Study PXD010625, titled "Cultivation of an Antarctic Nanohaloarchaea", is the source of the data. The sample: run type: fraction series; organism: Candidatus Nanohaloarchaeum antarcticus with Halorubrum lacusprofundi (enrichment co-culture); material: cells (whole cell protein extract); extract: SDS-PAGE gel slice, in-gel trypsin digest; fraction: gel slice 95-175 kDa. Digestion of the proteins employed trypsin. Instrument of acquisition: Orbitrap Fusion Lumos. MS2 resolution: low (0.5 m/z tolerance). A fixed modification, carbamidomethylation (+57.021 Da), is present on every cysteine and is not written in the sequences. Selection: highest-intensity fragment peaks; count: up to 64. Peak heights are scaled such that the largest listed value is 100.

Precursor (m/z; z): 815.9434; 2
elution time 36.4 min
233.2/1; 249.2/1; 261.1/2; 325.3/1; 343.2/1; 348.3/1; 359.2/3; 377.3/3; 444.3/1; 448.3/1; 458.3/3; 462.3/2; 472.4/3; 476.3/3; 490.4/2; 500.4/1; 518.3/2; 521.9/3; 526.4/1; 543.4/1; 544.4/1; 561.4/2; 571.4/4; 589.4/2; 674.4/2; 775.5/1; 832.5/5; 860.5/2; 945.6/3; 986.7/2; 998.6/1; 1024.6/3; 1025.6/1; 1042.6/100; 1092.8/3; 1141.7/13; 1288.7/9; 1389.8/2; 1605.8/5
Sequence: IGATFVPLGQELTER
Estimated confidence: almost certain
Molecular formula: C73H119N19O23
Calculated monoisotopic mass: 1629.8726 Da
Share of listed intensity explained: 78%
Cleavages seen: 8 of 14
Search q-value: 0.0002
Precursor neutral mass: 1629.872 Da
Order not fixed by the main ion series: I1-A3, Q10-E11, L12-R15
Marked peaks:
518.3 y4
775.5 y6
832.5 y7
945.6 y8
1042.6 y9
521.9 y9²⁺
1141.7 y10
1288.7 y11
1389.8 y12
343.2 b4
490.4 b5
589.4 b6
1024.6 y9-H2O
325.3 b4-H2O
472.4 b5-H2O
571.4 b6-H2O